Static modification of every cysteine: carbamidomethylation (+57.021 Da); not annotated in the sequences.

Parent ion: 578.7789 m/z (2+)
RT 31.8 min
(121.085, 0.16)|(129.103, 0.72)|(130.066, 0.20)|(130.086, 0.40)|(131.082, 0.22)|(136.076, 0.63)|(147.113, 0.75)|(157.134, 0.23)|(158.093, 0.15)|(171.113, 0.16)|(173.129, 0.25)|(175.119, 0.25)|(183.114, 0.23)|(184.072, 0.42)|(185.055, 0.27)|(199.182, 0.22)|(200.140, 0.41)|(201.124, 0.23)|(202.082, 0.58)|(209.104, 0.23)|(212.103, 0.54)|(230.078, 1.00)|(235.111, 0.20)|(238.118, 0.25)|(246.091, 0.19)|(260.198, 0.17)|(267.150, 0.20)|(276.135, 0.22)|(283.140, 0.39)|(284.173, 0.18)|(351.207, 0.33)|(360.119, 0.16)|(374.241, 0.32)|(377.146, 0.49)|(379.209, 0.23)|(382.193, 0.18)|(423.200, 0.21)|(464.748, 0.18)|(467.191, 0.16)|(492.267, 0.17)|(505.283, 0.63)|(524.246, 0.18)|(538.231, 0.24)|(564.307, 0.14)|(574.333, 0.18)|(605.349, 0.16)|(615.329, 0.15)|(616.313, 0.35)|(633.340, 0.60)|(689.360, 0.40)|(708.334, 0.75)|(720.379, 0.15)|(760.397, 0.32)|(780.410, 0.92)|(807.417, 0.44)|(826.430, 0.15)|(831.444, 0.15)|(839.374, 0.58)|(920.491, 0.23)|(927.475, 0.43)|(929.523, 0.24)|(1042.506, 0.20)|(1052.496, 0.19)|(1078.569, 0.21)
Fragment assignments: 147.113 y1 +K; 260.198 y2 +I; 374.241 y3 +N; 505.283 y4 +M; 633.340 y5 +Q; 780.410 y6 +F; 927.475 y7 +F; 1042.506 y8 +D; 230.078 b2 +ND; 377.146 b3 +F; 129.103 y1-H2O; 130.086 y1-NH3; 616.313 y5-NH3; 382.193 y6-NH3^2+; 360.119 b3-NH3; 202.082 a2; 538.231 int. DFFQ
Putative peptide: NDFFQMNIK
How sure: 99%
PTMs: none; Mass error: +4.3 ppm; Bond coverage: 8 of 8; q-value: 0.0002; Neutral mass: 1155.543 Da; Residues the ladder does not order: none

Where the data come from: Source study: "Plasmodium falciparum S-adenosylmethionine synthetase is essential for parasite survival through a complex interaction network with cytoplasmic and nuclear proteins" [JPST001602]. Sample conditions: organism: Plasmodium falciparum; strain: NF54; extract: streptavidin pull-down of biotinylated proteins; method: nanoLC-MS/MS Orbitrap Exploris 480 DDA positive mode. Protein cleavage by trypsin. Fragmentation: HCD.